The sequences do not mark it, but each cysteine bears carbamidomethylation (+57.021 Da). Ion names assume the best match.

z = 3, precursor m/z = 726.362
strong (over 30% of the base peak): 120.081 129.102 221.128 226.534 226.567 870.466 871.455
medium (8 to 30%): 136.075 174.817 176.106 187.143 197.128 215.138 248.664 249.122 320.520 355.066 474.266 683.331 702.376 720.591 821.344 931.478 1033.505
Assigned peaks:
ion	m/z
immonium F	120.081
y8	870.466
a2	221.128
y4	474.266
y6	702.376
b2	249.122
Candidate: FTEQFVSHALM(+15.99)PALDAVER - low
Measured neutral mass: 2176.064 Da

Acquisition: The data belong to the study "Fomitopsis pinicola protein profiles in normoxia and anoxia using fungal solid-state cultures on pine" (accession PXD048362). Sample source (organism): Fomitopsis pinicola. The digestion used trypsin. MS used: Orbitrap Exploris 480.